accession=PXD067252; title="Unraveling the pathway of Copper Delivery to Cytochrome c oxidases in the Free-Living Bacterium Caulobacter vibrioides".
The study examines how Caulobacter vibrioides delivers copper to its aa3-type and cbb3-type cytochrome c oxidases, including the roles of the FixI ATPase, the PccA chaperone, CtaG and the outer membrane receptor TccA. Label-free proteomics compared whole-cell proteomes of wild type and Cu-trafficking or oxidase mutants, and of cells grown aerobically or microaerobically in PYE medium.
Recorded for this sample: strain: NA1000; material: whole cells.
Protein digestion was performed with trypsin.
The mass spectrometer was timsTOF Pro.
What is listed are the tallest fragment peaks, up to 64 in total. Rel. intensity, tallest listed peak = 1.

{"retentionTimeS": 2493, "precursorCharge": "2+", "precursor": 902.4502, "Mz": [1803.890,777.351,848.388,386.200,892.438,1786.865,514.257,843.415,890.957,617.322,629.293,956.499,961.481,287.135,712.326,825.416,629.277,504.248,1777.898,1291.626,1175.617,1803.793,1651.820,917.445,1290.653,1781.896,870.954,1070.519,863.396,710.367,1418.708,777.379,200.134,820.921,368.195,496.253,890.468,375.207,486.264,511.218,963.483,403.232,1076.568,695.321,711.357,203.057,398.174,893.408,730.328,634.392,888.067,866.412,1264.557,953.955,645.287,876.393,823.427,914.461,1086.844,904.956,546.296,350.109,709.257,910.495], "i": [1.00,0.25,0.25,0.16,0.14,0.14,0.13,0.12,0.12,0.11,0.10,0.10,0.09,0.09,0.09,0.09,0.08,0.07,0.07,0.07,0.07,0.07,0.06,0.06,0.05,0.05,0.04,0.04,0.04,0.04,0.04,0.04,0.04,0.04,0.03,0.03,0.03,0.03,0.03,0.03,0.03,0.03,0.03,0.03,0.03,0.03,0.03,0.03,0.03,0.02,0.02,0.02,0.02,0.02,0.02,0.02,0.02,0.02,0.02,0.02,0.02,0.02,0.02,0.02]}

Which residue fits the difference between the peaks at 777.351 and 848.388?
Here the gap is 71.037, a match for alanine (A) with its residue mass of 71.037.

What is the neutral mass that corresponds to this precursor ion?
It is 1802.886 Da, since (m/z − 1.00728) × 2 gives that value.

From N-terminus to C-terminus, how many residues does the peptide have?
Residues: 16.

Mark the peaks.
[(504.248, "y4"), (617.322, "y5 +L"), (777.351, "y6 +C[Carbamidomethyl]"), (848.388, "y7 +A"), (961.481, "y8 +L"), (1175.617, "y10 +TL"), (1290.653, "y11 +D"), (1418.708, "y12 +Q"), (823.427, "y14^2 +QV"), (287.135, "b3 +TGQ"), (386.200, "b4 +V"), (514.257, "b5 +Q"), (629.293, "b6 +D"), (730.328, "b7 +T"), (843.415, "b8 +L"), (956.499, "b9 +L"), (368.195, "b4-H2O"), (496.253, "b5-H2O"), (712.326, "b7-H2O"), (825.416, "b8-H2O"), (486.264, "a5"), (1803.890, "precursor")]

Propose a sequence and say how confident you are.
TGQVQDTLLAC[Carbamidomethyl]LEEAR (confident)

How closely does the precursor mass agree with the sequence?
The m/z calculates to 902.4489, so the error is +1.4 ppm.

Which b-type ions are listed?
b3, b4, b5, b6, b7, b8 and b9.

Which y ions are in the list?
y4, y5, y6, y7, y8, y10, y11, y12 and y14.

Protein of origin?
Erythromycin esterase family protein (CCNA_00910, A0A0H3C6M4), residues 193 to 208.